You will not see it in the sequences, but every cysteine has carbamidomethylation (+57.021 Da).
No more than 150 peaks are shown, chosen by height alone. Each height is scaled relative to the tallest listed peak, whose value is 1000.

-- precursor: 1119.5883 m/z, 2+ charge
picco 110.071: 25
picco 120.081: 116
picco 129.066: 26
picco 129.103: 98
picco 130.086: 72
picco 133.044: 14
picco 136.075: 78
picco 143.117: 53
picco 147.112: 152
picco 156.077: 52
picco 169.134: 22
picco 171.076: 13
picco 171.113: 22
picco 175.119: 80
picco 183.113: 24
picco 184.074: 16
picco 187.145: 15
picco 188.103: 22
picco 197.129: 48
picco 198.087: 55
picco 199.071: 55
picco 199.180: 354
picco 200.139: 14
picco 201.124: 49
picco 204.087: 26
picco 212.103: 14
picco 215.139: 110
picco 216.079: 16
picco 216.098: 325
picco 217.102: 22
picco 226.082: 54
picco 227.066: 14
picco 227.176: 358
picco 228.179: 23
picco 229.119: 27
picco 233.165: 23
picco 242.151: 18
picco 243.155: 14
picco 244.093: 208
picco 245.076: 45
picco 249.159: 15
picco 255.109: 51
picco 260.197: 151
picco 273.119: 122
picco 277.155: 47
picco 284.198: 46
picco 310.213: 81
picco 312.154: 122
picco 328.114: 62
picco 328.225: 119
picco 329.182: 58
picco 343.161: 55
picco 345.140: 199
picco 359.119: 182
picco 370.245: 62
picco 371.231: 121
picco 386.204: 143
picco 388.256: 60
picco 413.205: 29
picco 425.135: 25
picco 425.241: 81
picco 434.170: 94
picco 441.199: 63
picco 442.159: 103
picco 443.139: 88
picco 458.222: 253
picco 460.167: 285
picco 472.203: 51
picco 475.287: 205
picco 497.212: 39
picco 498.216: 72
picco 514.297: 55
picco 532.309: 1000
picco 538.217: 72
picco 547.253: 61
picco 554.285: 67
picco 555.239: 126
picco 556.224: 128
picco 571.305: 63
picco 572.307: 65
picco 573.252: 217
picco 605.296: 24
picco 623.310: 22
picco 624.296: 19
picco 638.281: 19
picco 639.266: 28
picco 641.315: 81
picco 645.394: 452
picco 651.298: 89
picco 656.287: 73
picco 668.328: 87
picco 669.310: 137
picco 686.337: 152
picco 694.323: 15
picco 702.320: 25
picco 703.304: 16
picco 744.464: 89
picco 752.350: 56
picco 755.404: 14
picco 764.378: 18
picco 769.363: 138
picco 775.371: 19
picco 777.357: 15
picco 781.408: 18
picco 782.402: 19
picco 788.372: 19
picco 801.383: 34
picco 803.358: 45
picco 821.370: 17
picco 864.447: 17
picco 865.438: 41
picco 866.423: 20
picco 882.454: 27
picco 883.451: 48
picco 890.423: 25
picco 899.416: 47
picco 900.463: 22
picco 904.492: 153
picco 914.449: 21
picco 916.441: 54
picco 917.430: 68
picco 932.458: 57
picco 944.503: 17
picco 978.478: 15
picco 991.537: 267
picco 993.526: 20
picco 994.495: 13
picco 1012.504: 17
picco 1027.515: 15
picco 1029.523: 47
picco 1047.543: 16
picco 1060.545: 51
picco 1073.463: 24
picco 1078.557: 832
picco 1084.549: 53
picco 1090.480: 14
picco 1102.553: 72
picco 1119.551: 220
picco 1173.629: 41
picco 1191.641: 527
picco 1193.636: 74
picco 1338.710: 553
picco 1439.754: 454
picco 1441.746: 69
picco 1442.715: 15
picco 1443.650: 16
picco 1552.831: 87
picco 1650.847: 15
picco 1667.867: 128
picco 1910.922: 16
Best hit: ILTNEDLTFLSSCVIGSQIK
How sure: secure, 99%
Mods: only the fixed ones
Chemical formula: C98H164N24O33S
Theoretical neutral mass: 2237.1613 Da
Share of listed intensity explained: 71%
Backbone bonds with an ion: 16 of 19
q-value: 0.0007
Order taken from the database: N4-E5
What each peak is:
m/z 532.309: y5
m/z 1078.557: y10
m/z 1338.710: y12
m/z 1191.641: y11
m/z 1439.754: y13
m/z 645.394: y6
m/z 227.176: b2
m/z 199.180: a2
m/z 216.098: TN internal
m/z 460.167: TNED internal
m/z 458.222: LTNE internal
m/z 244.093: NE internal
m/z 475.287: y4
m/z 345.140: TNE internal
m/z 359.119: NED internal
m/z 904.492: y8
m/z 147.112: y1
m/z 686.337: b6
m/z 260.197: y2
m/z 386.204: IGSQ internal
m/z 669.310: b6-NH3
m/z 1667.867: y15
m/z 273.119: GSQ internal
m/z 371.231: y3-NH3
m/z 328.225: b3
m/z 120.081: immonium F
m/z 215.139: LT internal
m/z 129.103: y1-H2O
m/z 434.170: SSCV internal
m/z 744.464: y7
m/z 668.328: b6-H2O
m/z 1552.831: y14
m/z 425.241: b4-NH3
m/z 310.213: b3-H2O
m/z 130.086: y1-NH3
m/z 554.285: b5-NH3
m/z 571.305: b5
m/z 370.245: y3-H2O
m/z 388.256: y3
m/z 329.182: LTN internal
m/z 514.297: y5-H2O
m/z 198.087: TN-H2O internal
m/z 226.082: NE-H2O internal
m/z 143.117: IG-CO internal
m/z 1060.545: y10-H2O
m/z 472.203: NEDL internal
m/z 255.109: GSQ-H2O internal
m/z 201.124: LS internal
m/z 197.129: LT-H2O internal
m/z 1029.523: b9-H2O
m/z 245.076: ED internal
m/z 1173.629: y11-H2O
m/z 229.119: DL internal
m/z 882.454: b8-H2O
m/z 183.113: LS-H2O internal
m/z 228.179: b2 iso1
m/z 171.113: IG internal
m/z 188.103: TN-CO internal
m/z 217.102: TN internal iso1
m/z 900.463: b8
m/z 242.151: QI internal
m/z 781.408: b7-H2O
m/z 1047.543: b9
m/z 187.145: LT-CO internal
m/z 1650.847: y15-NH3
m/z 227.066: ED-H2O internal
m/z 133.044: immonium C(cam)

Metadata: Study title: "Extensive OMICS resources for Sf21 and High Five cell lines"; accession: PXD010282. Species in the dataset: Spodoptera frugiperda and Trichoplusia ni. The sample: strain: Sf21; material: cells; extract: tryptic peptides, high pH reversed-phase prefractionated; method: MaxQuant Andromeda peak list, HCD FTMS. The protease here was trypsin. Fragments with a clear isotope pattern were recalculated as singly charged ions.